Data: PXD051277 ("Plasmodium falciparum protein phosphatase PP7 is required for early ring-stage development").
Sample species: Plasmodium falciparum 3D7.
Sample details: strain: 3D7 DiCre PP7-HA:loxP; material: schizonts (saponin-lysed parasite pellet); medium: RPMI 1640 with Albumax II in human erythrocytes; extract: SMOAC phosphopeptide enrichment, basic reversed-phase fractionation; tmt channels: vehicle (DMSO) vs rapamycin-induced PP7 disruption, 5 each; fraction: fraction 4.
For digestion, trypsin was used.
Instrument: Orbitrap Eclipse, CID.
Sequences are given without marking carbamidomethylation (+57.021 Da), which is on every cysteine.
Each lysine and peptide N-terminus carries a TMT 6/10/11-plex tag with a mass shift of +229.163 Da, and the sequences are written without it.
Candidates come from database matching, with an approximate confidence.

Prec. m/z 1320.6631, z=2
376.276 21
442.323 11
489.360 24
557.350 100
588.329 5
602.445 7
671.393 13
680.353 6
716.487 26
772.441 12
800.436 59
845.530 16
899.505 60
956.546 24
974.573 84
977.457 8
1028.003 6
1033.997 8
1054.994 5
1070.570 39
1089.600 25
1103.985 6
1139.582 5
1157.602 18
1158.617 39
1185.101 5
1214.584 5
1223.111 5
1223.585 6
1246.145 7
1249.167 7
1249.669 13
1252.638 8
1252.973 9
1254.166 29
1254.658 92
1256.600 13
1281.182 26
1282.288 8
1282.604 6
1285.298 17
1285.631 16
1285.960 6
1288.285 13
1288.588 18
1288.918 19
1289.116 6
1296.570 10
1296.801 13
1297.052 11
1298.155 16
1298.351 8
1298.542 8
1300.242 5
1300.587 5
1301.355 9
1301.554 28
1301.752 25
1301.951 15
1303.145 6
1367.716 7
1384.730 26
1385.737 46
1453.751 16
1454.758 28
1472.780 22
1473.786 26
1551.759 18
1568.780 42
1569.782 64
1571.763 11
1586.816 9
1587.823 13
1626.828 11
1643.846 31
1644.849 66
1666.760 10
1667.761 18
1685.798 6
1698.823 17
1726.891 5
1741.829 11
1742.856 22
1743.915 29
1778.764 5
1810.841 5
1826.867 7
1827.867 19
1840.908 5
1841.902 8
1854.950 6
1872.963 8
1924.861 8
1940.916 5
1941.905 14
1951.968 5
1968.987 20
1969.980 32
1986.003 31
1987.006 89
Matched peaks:
376.276 y1
442.323 b2
489.360 y2
557.350 b3
602.445 y3
671.393 b4
716.487 y4
772.441 a5
800.436 b5
845.530 y5
899.505 b6
974.573 y6
1070.570 b8
1089.600 y7
1139.582 b9-H2O
1157.602 b9
1158.617 y8-H3PO4
1256.600 y8
1384.730 b11
1385.737 y10-H3PO4
1453.751 b12-H3PO4
1454.758 b12-H3PO4 isotope
1472.780 y11-H3PO4
1473.786 y11-H3PO4 isotope
1568.780 b13-H3PO4
1569.782 b13-H3PO4 isotope
1586.816 y12-H3PO4
1587.823 y12-H3PO4 isotope
1643.846 y13-H3PO4
1666.760 b13
1667.761 y12-NH3
1741.829 y13
1778.764 b14-NH3
1826.867 b15-H3PO4
1940.916 b16-H3PO4
1986.003 y16-H3PO4
Peptide: LVDNEVGNSNIS(+79.97)DEENIIK
Confidence in the match: firm
Alternatives: none close
Molecular formula: C103[13C]8H185N26[15N]2O43P; Theoretical neutral mass: 2639.3097 Da; Share of listed intensity explained: 51%; Bonds covered: 15 of 18; Neutral mass: 2639.312 Da; Peptide ends: one end was not made by the enzyme; Order taken from the database: L1-V2, G7-N8, N10-I11